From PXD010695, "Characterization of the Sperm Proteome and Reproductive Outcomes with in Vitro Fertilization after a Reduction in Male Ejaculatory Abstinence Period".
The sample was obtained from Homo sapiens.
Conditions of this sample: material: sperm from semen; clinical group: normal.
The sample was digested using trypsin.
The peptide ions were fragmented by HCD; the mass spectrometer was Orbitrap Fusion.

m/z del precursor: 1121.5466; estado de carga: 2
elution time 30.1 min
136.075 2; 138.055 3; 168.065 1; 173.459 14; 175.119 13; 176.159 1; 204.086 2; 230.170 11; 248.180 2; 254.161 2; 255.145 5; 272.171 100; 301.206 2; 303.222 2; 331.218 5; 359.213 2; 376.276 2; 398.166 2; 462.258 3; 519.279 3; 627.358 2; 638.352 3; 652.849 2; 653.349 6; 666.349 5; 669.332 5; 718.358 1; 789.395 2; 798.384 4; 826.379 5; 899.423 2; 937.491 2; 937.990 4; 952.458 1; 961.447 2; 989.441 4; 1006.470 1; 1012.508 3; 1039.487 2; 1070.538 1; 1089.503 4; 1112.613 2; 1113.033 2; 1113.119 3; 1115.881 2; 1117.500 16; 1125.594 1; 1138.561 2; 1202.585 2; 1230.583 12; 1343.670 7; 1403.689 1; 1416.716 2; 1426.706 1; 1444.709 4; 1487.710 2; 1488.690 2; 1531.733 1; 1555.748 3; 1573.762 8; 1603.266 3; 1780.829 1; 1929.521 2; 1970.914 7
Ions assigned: 175.119 (y1 +R), 272.171 (y2 +P), 669.332 (y6), 899.423 (y8 +TE), 1012.508 (y9 +L), 1125.594 (y10 +I), 1416.716 (y12 +YQ), 1780.829 (y15 +GFC[Carbamidomethyl]), 331.218 (b1 +[TMT6plex]-T), 462.258 (b2 +M), 519.279 (b3 +G), 666.349 (b4 +F), 826.379 (b5 +C[Carbamidomethyl]), 989.441 (b6 +Y), 1117.500 (b7 +Q), 1230.583 (b8 +I), 1343.670 (b9 +L), 1444.709 (b10 +T), 1573.762 (b11 +E), 1970.914 (b15), 254.161 (y2-18), 255.145 (y2-17), 1426.706 (b10-18), 1555.748 (b11-18), 303.222 (a1), 638.352 (a4), 798.384 (a5), 961.447 (a6), 1089.503 (a7), 1202.585 (a8), 1113.033 (precursor-17^2+), 398.166 (PNAD internal), 136.075 (Imm-Y), 230.170 (intact tag)
Proposed sequence: [TMT6plex]-TMGFC[Carbamidomethyl]YQILTEPNADPR, firm
Mods: a TMT 6/10/11-plex tag on the N-terminus and carbamidomethylation on C5 | Calculated monoisotopic mass: 2241.0761 Da | Explained intensity: 78% | Bonds covered: 13 of 16 | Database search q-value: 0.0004 | Protein match: Importin-7 (IPO7, O95373) | Residues: 411-427 | Taxon: Homo sapiens | Observed mass: 2241.079 Da | Order not shown by the fragments: P12-D15